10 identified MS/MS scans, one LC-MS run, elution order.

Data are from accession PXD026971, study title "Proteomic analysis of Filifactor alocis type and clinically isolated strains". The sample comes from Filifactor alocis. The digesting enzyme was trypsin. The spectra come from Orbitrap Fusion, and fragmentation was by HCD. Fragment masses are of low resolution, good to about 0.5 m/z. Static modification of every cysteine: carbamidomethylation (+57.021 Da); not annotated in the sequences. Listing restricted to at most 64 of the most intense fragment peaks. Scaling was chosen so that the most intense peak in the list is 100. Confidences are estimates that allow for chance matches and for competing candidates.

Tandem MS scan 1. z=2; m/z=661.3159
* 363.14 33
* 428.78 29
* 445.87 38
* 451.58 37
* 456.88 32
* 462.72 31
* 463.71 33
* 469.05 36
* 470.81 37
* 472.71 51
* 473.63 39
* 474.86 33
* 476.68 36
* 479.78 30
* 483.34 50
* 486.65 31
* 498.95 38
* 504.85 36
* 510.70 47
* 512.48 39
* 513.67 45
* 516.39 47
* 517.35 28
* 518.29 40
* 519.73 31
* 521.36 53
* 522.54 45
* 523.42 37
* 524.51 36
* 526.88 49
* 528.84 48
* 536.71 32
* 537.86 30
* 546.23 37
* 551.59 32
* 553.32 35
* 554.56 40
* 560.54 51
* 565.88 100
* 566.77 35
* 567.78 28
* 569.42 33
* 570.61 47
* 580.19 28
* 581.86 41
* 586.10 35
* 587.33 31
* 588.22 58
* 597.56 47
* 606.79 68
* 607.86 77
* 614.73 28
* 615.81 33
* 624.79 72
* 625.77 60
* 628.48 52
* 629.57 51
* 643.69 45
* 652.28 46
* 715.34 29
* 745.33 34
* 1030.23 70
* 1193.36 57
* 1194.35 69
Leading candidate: KYADEHGITCK
Probability: 90%
Mods: only the fixed ones; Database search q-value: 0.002; Protein match: Basic membrane protein (HMPREF0389_01008, D6GQN3); Position in protein: 68-78; Order not shown by the fragments: D4-E5, H6-K11
Peak assignments:
b3: 363.14
precursor-H2O++: 652.28
y6: 715.34
y9: 1030.23
y10: 1193.36

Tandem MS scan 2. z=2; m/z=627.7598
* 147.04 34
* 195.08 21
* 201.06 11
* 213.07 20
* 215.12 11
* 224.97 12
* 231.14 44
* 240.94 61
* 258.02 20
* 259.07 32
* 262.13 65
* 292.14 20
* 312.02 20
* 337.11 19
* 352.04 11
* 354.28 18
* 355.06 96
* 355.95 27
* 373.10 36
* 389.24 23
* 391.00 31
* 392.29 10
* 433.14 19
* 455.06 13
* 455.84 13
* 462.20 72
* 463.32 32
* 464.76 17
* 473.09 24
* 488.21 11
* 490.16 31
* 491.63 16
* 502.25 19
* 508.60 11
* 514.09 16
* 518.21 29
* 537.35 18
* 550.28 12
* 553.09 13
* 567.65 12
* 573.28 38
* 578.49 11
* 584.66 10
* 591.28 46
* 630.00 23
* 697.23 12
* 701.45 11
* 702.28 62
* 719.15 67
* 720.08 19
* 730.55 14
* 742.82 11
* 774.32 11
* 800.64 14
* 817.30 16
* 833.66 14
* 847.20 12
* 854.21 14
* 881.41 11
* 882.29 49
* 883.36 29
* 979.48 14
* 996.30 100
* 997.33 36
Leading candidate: EENYQEAEDK
Probability: 99%
Mods: none; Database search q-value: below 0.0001; Protein match: Outer membrane efflux protein (HMPREF0389_01565, D6GTX5); Position in protein: 282-291; Order not shown by the fragments: none
Peak assignments:
y1: 147.04
a2: 231.14
b2-H2O: 240.94
b2: 259.07
y2: 262.13
b3-H2O: 355.06
b3-H2O iso1: 355.95
b3: 373.10
y3: 391.00
y4: 462.20
b4-H2O: 518.21
y5: 591.28
y6: 719.15
y6 iso1: 720.08
b7-NH3: 847.20
y7: 882.29
y7 iso1: 883.36
y8: 996.30
y8 iso1: 997.33

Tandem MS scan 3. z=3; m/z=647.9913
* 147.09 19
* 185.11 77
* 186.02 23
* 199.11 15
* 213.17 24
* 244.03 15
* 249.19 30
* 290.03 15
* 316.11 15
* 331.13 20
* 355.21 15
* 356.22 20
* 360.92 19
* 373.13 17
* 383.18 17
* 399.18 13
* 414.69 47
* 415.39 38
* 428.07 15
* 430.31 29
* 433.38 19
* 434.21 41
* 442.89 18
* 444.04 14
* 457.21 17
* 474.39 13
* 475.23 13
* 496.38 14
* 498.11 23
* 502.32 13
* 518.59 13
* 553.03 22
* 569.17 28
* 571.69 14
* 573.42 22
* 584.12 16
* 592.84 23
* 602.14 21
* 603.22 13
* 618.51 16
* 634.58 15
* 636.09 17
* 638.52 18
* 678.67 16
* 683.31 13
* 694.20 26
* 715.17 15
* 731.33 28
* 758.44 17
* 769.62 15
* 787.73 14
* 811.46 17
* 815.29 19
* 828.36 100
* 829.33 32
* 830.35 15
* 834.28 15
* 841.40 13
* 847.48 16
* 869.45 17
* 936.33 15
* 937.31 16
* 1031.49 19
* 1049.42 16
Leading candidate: LVCEAANGPTTPEGDVALK
Probability: 99%
Mods: only the fixed ones; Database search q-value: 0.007; Protein match: Glutamate dehydrogenase (gluD, D6GU59); Position in protein: 319-337; Order not shown by the fragments: L1-V2, E4-N7, P9-T11, E13-D15, A17-L18
Peak assignments:
y1: 147.09
a2: 185.11
b2: 213.17
y3: 331.13
b3: 373.13
y8++: 414.69
y4: 430.31
y12++: 592.84
y7: 731.33
b8: 815.29
y8: 828.36
y8 iso1: 829.33

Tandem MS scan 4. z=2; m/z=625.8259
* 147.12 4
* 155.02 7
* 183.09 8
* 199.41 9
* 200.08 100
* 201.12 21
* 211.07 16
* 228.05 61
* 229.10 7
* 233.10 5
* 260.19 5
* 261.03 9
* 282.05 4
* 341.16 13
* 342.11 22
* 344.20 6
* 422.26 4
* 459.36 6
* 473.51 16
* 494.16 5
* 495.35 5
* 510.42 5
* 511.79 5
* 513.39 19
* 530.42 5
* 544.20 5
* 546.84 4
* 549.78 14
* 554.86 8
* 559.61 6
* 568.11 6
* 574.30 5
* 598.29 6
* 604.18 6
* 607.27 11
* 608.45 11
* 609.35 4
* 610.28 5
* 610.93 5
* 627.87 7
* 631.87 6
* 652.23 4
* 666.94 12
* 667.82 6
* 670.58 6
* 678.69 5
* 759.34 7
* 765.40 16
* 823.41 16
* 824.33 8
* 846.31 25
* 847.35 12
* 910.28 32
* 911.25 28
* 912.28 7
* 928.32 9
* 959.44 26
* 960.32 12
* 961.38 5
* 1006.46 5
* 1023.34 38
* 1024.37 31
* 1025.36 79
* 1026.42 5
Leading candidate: NIISSELTM(+15.99)AR
Probability: 99%
Mods: oxidation on M9; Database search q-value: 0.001; Protein match: Uncharacterized protein (HMPREF0389_00414, D6GS58); Position in protein: 212-222; Order not shown by the fragments: N1-I2, S5-E6, T8-R11
Peak assignments:
a2: 200.08
b2-NH3: 211.07
b2: 228.05
b3: 341.16
y4: 494.16
y5: 607.27
y7: 823.41
y7 iso1: 824.33
y8: 910.28
y9-NH3: 1006.46
y9: 1023.34
y9 iso1: 1024.37

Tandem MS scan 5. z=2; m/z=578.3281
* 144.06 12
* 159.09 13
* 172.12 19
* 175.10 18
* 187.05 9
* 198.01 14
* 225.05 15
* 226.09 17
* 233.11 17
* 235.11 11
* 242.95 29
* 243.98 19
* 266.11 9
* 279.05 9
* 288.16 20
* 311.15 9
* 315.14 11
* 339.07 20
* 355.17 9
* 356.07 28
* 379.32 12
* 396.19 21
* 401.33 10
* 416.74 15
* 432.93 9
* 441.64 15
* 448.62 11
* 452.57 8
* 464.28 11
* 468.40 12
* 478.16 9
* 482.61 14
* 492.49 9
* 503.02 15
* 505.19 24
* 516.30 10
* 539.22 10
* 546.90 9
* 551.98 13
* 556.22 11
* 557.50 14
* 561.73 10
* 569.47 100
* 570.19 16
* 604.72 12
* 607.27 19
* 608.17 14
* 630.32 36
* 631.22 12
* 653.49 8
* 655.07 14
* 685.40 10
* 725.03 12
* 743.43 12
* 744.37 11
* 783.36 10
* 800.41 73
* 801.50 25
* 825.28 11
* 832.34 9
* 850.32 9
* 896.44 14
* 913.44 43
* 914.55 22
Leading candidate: QNLGINVELR
Probability: 99%
Mods: none; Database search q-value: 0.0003; Protein match: ABC transporter, substrate-binding protein, family 5 (HMPREF0389_00804, D6GQ29); Position in protein: 413-422; Order not shown by the fragments: Q1-N2, V7-E8
Peak assignments:
y1: 175.10
b2-H2O: 225.05
b2-NH3: 226.09
b2: 242.95
y2: 288.16
b3-NH3: 339.07
b3: 356.07
b4-NH3: 396.19
y4: 516.30
precursor-H2O++: 569.47
y5: 630.32
y5 iso1: 631.22
y6: 743.43
y7-NH3: 783.36
y7: 800.41
y7 iso1: 801.50
y8-NH3: 896.44
y8: 913.44
y8 iso1: 914.55

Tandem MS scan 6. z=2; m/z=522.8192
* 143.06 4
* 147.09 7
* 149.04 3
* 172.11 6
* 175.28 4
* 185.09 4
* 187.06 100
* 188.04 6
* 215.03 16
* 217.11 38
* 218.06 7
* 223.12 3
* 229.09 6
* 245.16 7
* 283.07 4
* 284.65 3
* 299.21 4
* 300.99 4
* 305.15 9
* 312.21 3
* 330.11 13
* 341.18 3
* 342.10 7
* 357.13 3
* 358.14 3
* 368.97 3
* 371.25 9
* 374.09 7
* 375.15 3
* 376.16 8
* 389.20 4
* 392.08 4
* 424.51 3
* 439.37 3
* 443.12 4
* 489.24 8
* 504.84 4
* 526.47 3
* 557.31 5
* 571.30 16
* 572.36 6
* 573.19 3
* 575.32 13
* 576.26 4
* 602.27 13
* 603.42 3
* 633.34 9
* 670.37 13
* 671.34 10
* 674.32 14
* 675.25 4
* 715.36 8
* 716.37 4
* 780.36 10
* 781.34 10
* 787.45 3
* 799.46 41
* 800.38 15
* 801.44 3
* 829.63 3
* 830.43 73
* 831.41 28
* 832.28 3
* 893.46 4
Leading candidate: TIDLLIASAK
Probability: 99%
Mods: none; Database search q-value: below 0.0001; Protein match: Trigger factor (tig, D6GU56); Position in protein: 417-426; Order not shown by the fragments: T1-I2
Peak assignments:
y1: 147.09
a2: 187.06
b2: 215.03
y2: 218.06
y3: 305.15
b3: 330.11
y4: 376.16
b4: 443.12
y5: 489.24
y6: 602.27
y6 iso1: 603.42
y7: 715.36
y7 iso1: 716.37
a8: 799.46
y8: 830.43
y8 iso1: 831.41

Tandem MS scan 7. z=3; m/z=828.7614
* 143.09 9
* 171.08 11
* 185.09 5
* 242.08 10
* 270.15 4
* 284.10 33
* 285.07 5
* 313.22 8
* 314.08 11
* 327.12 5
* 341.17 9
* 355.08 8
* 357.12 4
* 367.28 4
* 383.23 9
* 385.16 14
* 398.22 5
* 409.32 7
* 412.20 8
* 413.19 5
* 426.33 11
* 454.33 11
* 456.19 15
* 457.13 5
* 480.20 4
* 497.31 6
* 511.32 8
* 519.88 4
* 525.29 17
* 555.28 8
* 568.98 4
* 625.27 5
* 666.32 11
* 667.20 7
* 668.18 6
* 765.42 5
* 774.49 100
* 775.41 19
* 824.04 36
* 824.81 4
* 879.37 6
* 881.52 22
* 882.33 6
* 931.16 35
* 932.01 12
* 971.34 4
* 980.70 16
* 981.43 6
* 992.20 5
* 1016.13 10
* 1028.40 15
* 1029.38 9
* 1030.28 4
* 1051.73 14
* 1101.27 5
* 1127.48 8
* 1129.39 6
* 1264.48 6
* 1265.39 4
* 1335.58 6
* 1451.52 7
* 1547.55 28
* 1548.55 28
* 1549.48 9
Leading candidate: GLIVAAVVDVPDAHVFTNPCFDK
Probability: 99%
Mods: only the fixed ones; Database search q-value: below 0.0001; Protein match: Acetylornithine aminotransferase (argD, D6GTY0); Position in protein: 341-363; Order not shown by the fragments: G1-L2, V8-D9, P11-D12, F16-N18, P19-C20, F21-K23
Peak assignments:
a2: 143.09
b2: 171.08
b3: 284.10
b4: 383.23
y3: 409.32
a5: 426.33
b5: 454.33
a6: 497.31
b6: 525.29
y5: 666.32
y13-H2O++: 765.42
y13++: 774.49
y14++: 824.04
y15++ or y7: 881.52
y16++: 931.16
y17++: 980.70
y18++: 1016.13
y8: 1028.40
y8 iso1: 1029.38
y19++: 1051.73
y20++: 1101.27
y9: 1127.48
y10: 1264.48
y10 iso1: 1265.39
y11: 1335.58
y13: 1547.55
y13 iso1: 1548.55

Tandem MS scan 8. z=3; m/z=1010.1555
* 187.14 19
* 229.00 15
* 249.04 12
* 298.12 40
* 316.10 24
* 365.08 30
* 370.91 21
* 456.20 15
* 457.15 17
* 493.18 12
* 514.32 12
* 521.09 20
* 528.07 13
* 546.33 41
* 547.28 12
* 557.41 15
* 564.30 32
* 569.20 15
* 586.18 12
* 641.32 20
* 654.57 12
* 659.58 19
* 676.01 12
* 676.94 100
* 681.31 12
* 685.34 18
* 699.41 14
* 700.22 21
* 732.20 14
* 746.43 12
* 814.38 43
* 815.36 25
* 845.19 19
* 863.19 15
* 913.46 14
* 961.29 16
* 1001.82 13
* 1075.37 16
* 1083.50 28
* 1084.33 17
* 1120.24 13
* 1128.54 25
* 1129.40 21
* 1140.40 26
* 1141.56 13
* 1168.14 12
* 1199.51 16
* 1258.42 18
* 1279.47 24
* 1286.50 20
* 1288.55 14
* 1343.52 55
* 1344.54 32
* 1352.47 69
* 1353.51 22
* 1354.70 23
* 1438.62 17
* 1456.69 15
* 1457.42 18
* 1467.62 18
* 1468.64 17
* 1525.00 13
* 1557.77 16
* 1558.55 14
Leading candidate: EGEVATYLPCLSQIDPDGFATSIATTSGK
Probability: 90%
Mods: only the fixed ones; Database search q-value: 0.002; Protein match: Glutaminase (glsA, D6GSL0); Position in protein: 27-55; Order not shown by the fragments: E1-E3, V4-L8, P9-C10, L11-I14, P16-I23, T25-K29
Peak assignments:
b2 or y2-NH3: 187.14
b3-H2O: 298.12
b3: 316.10
y5: 493.18
y6: 564.30
b6-H2O: 569.20
y14++: 676.94
b7-H2O: 732.20
y8-H2O: 746.43
b8: 863.19
y11 or y21++: 1083.50
b10: 1120.24
y12 or y22++: 1140.40
y14: 1352.47
y14 iso1: 1353.51
y15: 1467.62
y15 iso1: 1468.64

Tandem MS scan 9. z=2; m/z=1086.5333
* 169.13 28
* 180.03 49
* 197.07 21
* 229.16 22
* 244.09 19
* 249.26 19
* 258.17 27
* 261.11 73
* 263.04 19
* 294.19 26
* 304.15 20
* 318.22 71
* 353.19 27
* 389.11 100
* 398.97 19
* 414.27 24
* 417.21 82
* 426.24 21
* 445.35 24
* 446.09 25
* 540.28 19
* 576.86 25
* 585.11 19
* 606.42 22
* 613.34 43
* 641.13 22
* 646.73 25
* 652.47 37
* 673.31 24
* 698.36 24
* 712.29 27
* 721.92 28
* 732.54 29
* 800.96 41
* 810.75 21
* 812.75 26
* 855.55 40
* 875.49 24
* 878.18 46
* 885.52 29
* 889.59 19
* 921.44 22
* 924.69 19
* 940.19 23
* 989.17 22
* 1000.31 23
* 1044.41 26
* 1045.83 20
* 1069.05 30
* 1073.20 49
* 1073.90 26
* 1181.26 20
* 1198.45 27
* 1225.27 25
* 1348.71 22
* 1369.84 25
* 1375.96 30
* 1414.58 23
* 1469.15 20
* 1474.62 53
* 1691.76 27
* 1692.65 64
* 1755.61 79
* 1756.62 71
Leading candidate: IM(+15.99)GVPAIYIDEELVM(+15.99)GFDK
Probability: 90%
Mods: oxidation on M2 and oxidation on M15; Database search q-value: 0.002; Protein match: Glutaredoxin (HMPREF0389_00455, D6GS98); Position in protein: 49-67; Order not shown by the fragments: I1-M2, P5-I7, Y8-I9, D10-L13, M15-K19
Peak assignments:
y2-H2O or b2-NH3: 244.09
b2: 261.11
b3: 318.22
a4: 389.11
b4: 417.21
y5: 613.34
b7: 698.36
y6: 712.29
y15++: 878.18
y10: 1198.45
y12: 1474.62

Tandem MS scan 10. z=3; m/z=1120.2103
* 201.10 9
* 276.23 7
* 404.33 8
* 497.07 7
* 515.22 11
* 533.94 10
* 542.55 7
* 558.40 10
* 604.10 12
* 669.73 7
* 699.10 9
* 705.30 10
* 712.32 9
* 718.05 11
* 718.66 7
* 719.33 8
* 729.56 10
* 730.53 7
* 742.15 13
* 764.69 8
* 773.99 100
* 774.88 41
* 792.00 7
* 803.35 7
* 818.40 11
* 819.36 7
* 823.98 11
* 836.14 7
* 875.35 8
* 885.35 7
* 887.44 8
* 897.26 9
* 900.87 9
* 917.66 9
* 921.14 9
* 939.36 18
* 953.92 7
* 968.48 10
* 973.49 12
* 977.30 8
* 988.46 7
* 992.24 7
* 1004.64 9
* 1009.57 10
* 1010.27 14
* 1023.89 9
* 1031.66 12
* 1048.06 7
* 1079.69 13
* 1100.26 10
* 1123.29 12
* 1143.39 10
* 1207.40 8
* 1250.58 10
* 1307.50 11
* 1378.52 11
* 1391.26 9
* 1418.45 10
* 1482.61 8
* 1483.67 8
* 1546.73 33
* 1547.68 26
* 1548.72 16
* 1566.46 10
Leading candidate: ITM(+15.99)DEFWALNTDIFVPAAM(+15.99)ENVLTAETVGK
Probability: 90%
Mods: oxidation on M3 and oxidation on M19; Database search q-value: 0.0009; Protein match: Glutamate dehydrogenase (gluD, D6GU59); Position in protein: 285-314; Order not shown by the fragments: I1-W7, N10-T11, F14-V15, P16-A17, N21-V22, A25-E26, T27-K30
Peak assignments:
y4: 404.33
y5-H2O: 515.22
y6: 604.10
b11++: 669.73
y7: 705.30
y15++: 773.99
y8: 818.40
y8 iso1: 819.36
y17++: 897.26
b7-H2O: 921.14
b7: 939.36
y18++: 953.92
b8-H2O: 992.24
b8: 1010.27
y10: 1031.66
b19++: 1100.26
b9: 1123.29
y11-NH3: 1143.39
y12: 1307.50
y13: 1378.52
y15: 1546.73
y15 iso1: 1547.68
b13: 1566.46